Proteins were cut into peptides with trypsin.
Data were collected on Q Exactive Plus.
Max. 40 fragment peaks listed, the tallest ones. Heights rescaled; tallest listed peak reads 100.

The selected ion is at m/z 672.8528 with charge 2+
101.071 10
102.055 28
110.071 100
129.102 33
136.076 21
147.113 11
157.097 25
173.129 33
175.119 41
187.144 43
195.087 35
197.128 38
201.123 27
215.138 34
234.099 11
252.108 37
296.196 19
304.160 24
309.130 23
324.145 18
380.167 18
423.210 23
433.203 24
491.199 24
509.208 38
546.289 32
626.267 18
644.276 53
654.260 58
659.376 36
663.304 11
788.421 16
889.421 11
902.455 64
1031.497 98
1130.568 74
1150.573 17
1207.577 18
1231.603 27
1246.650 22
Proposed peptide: ITVENELIEER [99%]
Formula: C57H97N15O22 | Error: -1.6 ppm | Bonds covered: 10 of 10 | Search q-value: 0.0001 | Observed mass: 1343.691 Da
Fragment annotation: imm E = 102.055, TV-28 internal = 173.129, y(1) = 175.119, a(2) = 187.144, b(2)-18 = 197.128, TV internal = 201.123, b(2) = 215.138, b(3)-18 = 296.196, y(2) = 304.160, y(3) = 433.203, y(4) = 546.289, y(5) = 659.376, y(6) = 788.421, y(7) = 902.455, y(8) = 1031.497, y(9) = 1130.568, y(10) = 1231.603